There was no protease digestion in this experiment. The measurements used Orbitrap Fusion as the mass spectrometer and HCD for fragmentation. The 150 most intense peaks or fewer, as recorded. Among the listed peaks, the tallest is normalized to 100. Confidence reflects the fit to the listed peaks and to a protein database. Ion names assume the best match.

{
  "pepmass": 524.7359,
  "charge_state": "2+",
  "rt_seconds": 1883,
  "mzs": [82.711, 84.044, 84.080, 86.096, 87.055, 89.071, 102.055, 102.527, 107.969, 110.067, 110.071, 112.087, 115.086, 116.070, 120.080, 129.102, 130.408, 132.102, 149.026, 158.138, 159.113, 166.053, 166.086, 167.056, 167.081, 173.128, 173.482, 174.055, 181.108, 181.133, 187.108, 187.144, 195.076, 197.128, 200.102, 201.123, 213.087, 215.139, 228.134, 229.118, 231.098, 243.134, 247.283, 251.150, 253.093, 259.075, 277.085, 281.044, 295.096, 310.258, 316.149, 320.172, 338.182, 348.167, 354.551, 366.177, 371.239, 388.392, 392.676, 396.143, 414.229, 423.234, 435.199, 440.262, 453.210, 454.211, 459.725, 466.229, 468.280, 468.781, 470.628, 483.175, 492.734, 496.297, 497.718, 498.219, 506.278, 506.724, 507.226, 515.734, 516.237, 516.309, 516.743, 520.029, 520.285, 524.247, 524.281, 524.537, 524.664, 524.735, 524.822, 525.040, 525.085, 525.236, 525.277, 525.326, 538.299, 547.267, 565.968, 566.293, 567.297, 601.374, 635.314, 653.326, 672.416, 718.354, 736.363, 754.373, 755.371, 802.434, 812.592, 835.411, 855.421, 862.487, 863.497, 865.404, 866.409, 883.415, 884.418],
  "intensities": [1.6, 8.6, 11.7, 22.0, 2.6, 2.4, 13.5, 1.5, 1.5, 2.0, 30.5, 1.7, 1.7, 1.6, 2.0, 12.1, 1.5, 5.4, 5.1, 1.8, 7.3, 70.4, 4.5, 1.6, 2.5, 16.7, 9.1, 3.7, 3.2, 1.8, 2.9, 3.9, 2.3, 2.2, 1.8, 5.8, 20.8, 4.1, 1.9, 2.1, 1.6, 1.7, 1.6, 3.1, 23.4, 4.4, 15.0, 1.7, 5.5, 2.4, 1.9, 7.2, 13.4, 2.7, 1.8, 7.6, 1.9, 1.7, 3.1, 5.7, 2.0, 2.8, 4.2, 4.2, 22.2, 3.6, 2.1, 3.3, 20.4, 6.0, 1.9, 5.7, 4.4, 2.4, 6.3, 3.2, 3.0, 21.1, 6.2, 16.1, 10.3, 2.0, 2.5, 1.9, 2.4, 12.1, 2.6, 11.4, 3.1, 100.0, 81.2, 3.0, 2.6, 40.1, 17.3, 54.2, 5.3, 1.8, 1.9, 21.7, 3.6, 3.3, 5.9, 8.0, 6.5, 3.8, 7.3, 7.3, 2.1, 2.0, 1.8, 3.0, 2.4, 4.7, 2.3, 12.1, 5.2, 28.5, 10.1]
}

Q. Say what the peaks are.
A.
mz,ion
166.053,y1 +M[+15.9949]
295.096,y2 +E
396.143,y3 +T
483.175,y4 +S
201.123,b2 +SL
338.182,b3 +H
453.210,b4 +D
566.293,b5 +I
653.326,b6 +S
754.373,b7 +T
883.415,b8 +E
231.098,y2-CH4SO
277.085,y2-H2O
320.172,b3-H2O
435.199,b4-H2O
635.314,b6-H2O
736.363,b7-H2O
865.404,b8-H2O
173.128,a2
538.299,a5
855.421,a8
492.734,prec-CH4SO++
515.734,prec-H2O++
524.735,prec++
229.118,internal-DI
251.150,internal-LH
253.093,internal-HD
316.149,internal-DIS
366.177,internal-LHD
84.044,E-H2O immonium
86.096,L/I immonium
102.055,E immonium
110.071,H immonium
167.056,y1 isotope
454.211,b4 isotope
516.237,prec-H2O++ isotope
516.743,prec-H2O++ 2nd isotope
567.297,b5 isotope
755.371,b7 isotope
866.409,b8-H2O isotope
884.418,b8 isotope

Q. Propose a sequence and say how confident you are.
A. SLHDISTEM[+15.9949]
ID confidence: 0.99

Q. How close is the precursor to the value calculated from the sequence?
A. Compared with the calculated m/z (524.7344), the error amounts to +2.8 ppm.

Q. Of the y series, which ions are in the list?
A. y1, y2, y3 and y4.

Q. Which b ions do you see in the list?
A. b2, b3, b4, b5, b6, b7 and b8.